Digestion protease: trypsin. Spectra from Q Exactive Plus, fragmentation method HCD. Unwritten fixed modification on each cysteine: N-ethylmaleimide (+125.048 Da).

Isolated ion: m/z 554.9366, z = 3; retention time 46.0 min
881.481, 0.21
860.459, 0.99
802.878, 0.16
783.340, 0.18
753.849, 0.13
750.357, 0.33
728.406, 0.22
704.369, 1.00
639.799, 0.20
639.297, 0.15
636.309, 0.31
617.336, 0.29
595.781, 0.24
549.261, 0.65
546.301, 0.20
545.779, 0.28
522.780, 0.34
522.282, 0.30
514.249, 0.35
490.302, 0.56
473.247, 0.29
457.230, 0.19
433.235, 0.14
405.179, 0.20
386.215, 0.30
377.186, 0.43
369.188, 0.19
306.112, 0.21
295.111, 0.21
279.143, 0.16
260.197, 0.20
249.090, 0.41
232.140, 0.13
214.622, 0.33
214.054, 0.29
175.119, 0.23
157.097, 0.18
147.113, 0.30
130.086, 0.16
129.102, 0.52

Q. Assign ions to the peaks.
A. 175.119 (y1 +R), 232.140 (y2 +G), 386.215 (y4 +PG), 473.247 (y5 +S), 636.309 (y6 +Y), 750.357 (y7 +N), 753.849 (y14++), 214.622 (b3++ +RRD), 279.143 (b4++ +E), 457.230 (b8++), 514.249 (b9++ +N), 595.781 (b10++ +Y), 639.297 (b11++ +S), 369.188 (y4-NH3), 783.340 (b7-NH3), 549.261 (precursor-NH3+++), 639.799 (b11++ M+1)

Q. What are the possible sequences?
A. RRDEEGGINYSPGGR, very high, 99%
Likely also present: TM[Oxidation]GVSASGGIGR, charge 2, m/z 554.77; its peaks: 249.090 (b2), 306.112 (b3), 405.179 (b4), 546.301 (y6), 617.336 (y7), 704.369 (y8), 860.459 (y10)